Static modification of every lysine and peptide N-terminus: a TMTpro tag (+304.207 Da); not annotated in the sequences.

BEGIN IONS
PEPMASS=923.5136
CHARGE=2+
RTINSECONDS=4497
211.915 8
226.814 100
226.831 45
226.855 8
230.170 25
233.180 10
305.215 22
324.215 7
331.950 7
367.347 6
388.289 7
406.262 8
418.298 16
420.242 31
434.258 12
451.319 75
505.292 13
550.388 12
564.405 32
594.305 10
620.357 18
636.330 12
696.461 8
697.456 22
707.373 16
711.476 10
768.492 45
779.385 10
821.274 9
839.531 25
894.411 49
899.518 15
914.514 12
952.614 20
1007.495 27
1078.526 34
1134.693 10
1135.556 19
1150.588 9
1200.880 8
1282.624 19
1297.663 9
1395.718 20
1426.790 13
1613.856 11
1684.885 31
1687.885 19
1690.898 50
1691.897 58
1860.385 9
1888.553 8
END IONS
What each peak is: 305.215 is whole tag | 420.242 is b1 | 451.319 is y1 | 564.405 is y2 | 594.305 is b3 | 711.476 is y3 | 768.492 is y4 | 779.385 is b5 | 839.531 is y5 | 894.411 is b6 | 914.514 is p-H2O²⁺ | 952.614 is y6 | 1007.495 is b7 | 1078.526 is b8 | 1135.556 is b9 | 1282.624 is b10 | 1395.718 is b11 | 1426.790 is y11
Possible identities:
#1 DSSGQDLAGFLK 0.99
Chemical formula: C69[13C]14H134N16[15N]4O26
Calculated monoisotopic mass: 1845.0129 Da
Precursor mass error: -0.1 ppm
Explained intensity: 44%
Backbone bonds with an ion: 9 of 11
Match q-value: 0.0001
Taxon: Bdellovibrio bacteriovorus
Residues whose order the peaks leave open: G4-Q5

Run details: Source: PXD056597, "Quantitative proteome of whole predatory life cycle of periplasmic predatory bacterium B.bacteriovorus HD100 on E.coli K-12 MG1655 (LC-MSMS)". Origin (species): Bdellovibrio bacteriovorus HD100. Sample conditions: strain: HD100 and K-12 MG1655; material: cell pellet; genotype: wild type; medium: Ca/HEPES buffer. The protease used was trypsin. Spectra from Orbitrap Fusion Lumos.